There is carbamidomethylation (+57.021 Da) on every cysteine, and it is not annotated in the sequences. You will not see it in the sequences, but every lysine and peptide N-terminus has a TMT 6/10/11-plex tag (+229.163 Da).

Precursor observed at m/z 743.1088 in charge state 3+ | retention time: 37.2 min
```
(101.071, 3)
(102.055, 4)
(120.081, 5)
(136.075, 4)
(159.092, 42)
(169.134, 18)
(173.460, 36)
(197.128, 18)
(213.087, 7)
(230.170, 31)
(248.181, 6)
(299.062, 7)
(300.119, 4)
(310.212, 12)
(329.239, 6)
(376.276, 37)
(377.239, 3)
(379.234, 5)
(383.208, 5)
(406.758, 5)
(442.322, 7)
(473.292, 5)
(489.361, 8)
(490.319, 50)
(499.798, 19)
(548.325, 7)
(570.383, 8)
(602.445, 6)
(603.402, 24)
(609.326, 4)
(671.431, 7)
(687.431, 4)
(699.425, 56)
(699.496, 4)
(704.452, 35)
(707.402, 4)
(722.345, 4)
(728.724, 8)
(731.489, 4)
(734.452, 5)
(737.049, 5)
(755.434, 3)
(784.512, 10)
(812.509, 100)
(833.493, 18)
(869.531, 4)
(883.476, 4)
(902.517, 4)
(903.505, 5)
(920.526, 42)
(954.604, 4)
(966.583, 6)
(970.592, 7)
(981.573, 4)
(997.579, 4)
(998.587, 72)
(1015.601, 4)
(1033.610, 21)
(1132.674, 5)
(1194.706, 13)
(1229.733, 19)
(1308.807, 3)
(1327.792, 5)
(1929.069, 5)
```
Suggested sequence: VIQEIWPVLSETLNK - secure, 99%
Modifications: only the fixed ones
Theoretical neutral mass: 2226.3030 Da
Precursor neutral mass: 2226.305 Da
Residues whose order the peaks leave open: none
Peak assignments: 101.071 = imm(Q), 102.055 = imm(E), 159.092 = imm(W), 169.134 = int PV-CO, 197.128 = int PV, 230.170 = tag ion, 310.212 = int PVL, 329.239 = b1+, 376.276 = y1+, 383.208 = int WPV, 442.322 = b2+, 473.292 = y2-NH3+, 490.319 = y2+, 570.383 = b3+, 603.402 = y3+, 671.431 = a4+, 687.431 = y4-NH3+, 699.425 = b4+, 704.452 = y4+, 784.512 = a5+, 812.509 = b5+, 833.493 = y5+, 902.517 = y6-H2O+, 903.505 = y6-NH3+, 920.526 = y6+, 970.592 = a6+, 998.587 = b6+, 1015.601 = y7-H2O+, 1033.610 = y7+, 1132.674 = y8+, 1194.706 = b8+, 1229.733 = y9+

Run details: The sample was sourced from Homo sapiens. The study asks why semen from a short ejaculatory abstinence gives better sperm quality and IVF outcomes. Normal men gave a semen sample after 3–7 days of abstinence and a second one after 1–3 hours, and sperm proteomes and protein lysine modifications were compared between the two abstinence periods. Proteins were cut into peptides with trypsin. Spectra from Orbitrap Fusion, fragmentation method HCD.